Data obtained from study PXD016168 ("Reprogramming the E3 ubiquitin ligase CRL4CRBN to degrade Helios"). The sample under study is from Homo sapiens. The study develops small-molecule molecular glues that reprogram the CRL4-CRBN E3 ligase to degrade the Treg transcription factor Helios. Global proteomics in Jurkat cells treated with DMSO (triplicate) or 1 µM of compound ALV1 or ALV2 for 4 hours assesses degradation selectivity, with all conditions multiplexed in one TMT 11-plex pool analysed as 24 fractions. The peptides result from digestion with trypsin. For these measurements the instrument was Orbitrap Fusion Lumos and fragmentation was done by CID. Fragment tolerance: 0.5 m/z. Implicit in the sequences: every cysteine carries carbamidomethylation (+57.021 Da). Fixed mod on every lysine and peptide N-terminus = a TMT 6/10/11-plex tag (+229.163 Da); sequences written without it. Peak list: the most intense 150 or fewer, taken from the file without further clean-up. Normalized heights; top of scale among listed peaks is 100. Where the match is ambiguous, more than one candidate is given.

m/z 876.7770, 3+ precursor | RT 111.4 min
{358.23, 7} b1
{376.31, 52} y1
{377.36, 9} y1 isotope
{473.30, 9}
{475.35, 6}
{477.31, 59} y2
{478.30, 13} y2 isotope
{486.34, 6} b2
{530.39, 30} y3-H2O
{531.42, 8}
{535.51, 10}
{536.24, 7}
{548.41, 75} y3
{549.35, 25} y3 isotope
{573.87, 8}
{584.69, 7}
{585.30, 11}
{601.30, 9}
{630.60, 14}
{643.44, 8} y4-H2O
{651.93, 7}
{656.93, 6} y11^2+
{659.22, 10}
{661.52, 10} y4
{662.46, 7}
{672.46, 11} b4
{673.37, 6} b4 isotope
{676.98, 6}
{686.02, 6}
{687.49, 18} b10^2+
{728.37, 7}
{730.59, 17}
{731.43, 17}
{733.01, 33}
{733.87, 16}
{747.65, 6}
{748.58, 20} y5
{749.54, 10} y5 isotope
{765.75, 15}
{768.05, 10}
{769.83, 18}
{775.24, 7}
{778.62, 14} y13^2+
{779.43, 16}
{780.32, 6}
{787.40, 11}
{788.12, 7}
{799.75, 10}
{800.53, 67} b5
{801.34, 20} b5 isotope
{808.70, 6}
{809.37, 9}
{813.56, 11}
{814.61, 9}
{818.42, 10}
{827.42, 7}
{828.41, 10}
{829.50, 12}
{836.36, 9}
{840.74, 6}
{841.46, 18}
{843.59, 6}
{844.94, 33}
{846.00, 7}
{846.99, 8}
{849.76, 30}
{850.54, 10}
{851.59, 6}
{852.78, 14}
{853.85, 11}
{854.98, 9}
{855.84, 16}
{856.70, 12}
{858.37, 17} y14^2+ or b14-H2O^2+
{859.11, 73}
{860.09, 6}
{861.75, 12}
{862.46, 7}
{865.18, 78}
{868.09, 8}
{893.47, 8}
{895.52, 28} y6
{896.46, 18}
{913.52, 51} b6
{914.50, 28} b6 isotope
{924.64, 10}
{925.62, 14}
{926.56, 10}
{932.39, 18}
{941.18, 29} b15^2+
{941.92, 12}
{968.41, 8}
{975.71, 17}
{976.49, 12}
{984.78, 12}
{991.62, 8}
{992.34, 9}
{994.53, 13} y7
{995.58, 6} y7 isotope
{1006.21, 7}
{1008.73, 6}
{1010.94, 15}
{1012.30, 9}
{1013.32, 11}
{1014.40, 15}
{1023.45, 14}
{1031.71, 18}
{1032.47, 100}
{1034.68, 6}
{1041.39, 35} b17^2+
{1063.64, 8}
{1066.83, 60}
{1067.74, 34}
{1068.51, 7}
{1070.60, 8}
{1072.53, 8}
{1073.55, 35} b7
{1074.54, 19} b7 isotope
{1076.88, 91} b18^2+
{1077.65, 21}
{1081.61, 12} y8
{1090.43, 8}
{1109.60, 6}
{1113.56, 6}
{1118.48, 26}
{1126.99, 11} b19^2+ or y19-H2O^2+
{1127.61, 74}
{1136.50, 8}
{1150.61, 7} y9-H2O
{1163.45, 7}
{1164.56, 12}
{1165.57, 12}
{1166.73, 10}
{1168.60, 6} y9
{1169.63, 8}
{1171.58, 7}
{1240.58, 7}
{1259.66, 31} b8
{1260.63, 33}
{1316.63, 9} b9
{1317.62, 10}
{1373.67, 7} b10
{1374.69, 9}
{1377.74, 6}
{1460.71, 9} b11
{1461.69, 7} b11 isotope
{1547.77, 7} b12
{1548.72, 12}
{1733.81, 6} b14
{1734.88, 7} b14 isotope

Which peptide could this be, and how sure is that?
QQGEQICWGGSSSVM[Oxidation]SLATK, probability 0.99

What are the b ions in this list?
b1, b2, b4, b5, b6, b7, b8, b9, b10, b11, b12, b14, b15, b17 and b18.